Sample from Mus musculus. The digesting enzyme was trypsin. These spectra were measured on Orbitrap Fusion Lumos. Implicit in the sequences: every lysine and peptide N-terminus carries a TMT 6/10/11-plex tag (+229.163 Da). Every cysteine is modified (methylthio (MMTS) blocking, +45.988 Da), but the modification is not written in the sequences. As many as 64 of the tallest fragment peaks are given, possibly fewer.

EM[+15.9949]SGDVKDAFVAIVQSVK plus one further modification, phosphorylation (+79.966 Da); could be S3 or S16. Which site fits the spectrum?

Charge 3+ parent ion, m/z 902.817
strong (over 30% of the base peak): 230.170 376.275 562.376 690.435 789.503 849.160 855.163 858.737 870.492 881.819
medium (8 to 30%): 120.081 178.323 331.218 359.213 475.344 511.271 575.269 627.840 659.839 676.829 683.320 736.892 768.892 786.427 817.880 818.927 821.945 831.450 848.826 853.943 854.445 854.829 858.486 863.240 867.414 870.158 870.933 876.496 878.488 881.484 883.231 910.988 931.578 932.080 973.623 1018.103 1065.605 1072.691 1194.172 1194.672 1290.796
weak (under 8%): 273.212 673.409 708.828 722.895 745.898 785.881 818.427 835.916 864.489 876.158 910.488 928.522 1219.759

S3 fits y3 at 562.376, y4 at 690.435 and y5 at 789.503; the alternative, S16, fails to. EM[+15.9949]S[+79.9663]GDVKDAFVAIVQSVK, modified at S3.

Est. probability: 99%
Marked peaks: 120.081 = immonium F, 230.170 = intact tag, 331.218 = a1, 359.213 = b1, 376.275 = y1, 475.344 = y2, 562.376 = y3, 575.269 = b3-H3PO4, 659.839 = b8-H3PO4^2, 673.409 = y4-NH3, 690.435 = y4, 708.828 = b8^2, 768.892 = b10-H3PO4^2, 789.503 = y5, 817.880 = b10^2, 818.427 = b11-H3PO4^2, 818.927 = b11-H3PO4^2 M+1, 853.943 = b12-H3PO4^2, 854.445 = b12-H3PO4^2 M+1, 867.414 = b11^2, 870.158 = precursor-H3PO4^3, 870.492 = precursor-H3PO4^3 M+1, 881.484 = precursor-CH4SO^3, 881.819 = precursor-CH4SO^3 M+1, 910.488 = b13-H3PO4^2, 910.988 = b13-H3PO4^2 M+1, 931.578 = y13^2, 932.080 = y13^2 M+1, 973.623 = y7, 1072.691 = y8, 1219.759 = y9, 1290.796 = y10